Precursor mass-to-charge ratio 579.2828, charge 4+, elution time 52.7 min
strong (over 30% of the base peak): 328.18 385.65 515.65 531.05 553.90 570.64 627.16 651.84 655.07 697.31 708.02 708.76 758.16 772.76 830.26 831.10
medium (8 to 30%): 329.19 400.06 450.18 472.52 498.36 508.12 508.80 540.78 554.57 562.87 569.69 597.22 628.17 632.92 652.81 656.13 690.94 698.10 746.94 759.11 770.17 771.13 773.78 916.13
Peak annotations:
651.84  b11++
328.18  y6++
830.26  b14++
772.76  b13++
708.76  b12++
385.65  y7++
515.65  b13+++
655.07  y6
656.13  y6 iso1
770.17  y7
450.18  y8++
771.13  y7 iso1
Match: NLWHLSHEGDILEDPANEPK (90%)
PTMs: none
Formula: C102H152N28O34
Intensity explained: 47%
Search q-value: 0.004
Residues whose order the peaks leave open: N1-I11, P15-K20

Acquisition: The protease here was trypsin. Acquired with CID fragmentation. Expect fragment mass errors of up to 0.5 m/z.